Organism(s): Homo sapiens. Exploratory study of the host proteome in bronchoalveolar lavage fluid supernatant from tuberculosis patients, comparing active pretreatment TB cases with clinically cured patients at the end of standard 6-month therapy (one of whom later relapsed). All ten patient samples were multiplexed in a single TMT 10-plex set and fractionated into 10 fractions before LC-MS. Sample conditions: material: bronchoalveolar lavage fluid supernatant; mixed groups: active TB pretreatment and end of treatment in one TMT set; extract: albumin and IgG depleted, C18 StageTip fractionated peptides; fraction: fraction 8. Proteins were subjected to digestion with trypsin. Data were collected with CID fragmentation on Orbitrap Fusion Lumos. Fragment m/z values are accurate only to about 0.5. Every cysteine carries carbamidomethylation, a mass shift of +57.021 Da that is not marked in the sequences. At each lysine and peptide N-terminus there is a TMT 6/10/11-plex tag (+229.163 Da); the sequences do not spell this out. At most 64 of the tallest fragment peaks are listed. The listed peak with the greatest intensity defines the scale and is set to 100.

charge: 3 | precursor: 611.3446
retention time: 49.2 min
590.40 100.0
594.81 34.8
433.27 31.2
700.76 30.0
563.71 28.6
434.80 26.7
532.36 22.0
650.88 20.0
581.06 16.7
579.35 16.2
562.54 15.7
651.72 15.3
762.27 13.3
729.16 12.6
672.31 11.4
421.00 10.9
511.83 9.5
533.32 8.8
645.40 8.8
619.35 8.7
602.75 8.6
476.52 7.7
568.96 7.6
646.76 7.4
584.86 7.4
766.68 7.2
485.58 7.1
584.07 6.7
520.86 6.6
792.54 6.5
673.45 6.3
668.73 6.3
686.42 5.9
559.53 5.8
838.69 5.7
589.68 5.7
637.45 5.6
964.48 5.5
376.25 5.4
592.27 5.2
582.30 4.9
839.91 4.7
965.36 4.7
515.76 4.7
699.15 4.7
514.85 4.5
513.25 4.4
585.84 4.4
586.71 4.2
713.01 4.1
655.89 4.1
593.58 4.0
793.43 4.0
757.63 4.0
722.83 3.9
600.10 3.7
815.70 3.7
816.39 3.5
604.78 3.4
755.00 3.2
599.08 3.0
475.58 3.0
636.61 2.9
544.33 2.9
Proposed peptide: ASM[+15.9949]HPVTAM[+15.9949]LVGK (0.99)
Formula: C74[13C]8H140N18[15N]2O22S2
Calculated mass: 1831.0102 Da
Mass error: +1.0 ppm
Share of listed intensity explained: 32%
Bonds covered: 7 of 12
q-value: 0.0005
Source protein: Leukotriene A-4 hydrolase (LTA4H, P09960)
Position in protein: 594-606
Organism: Homo sapiens
Order not fixed by the main ion series: A1-H4, P5-V6, T7-A8
Explained peaks: 376.25: y1, 433.27: y2, 532.36: y3, 645.40: y4, 792.54: y5, 964.48: y7, 581.06: y9 2+, 672.31: b4, 434.80: b6 2+, 650.88: b10 2+, 700.76: b11 2+, 729.16: b12 2+, 533.32: y3 M+1, 673.45: b4 M+1, 793.43: y5 M+1